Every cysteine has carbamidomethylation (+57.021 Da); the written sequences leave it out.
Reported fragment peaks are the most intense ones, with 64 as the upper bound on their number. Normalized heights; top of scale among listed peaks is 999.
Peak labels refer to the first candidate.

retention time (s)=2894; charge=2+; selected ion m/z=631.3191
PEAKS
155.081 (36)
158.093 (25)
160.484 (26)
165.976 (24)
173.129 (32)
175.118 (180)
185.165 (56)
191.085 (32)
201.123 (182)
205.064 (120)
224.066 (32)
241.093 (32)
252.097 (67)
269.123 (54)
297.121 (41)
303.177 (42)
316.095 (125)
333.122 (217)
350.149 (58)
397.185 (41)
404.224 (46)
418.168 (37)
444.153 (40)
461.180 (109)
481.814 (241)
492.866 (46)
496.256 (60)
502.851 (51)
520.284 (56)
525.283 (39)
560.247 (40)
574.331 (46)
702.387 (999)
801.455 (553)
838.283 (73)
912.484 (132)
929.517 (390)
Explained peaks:
158.093 → y1-NH3+
175.118 → y1+
205.064 → b2+
269.123 → b3-CH4SO+
303.177 → y2+
316.095 → b3-NH3+
333.122 → b3+
397.185 → b4-CH4SO+
404.224 → y3+
444.153 → b4-NH3+
461.180 → b4+
520.284 → y10-H2O++
560.247 → b5+
574.331 → y5+
702.387 → y7+
801.455 → y8+
912.484 → y9-NH3+
929.517 → y9+
Leading candidate: M(+15.99)GQQVAGGLTQR
Match confidence: confident
Modifications: oxidation on M1; Calculated mass: 1260.6245 Da; Mass error: -0.7 ppm; Intensity explained: 73%; Cleavages seen: 8 of 11; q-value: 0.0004; Precursor neutral mass: 1260.624 Da; Order not fixed by the main ion series: M1-G2, A6-G7, G8-L9

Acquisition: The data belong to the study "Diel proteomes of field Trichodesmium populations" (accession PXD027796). Sample details: organism: Trichodesmium; material: colonies of mixed morphology; setting: open ocean surface, subtropical Atlantic; extract: SDS protein extract, tryptic digest. Protease used: trypsin. Run on Q Exactive HF.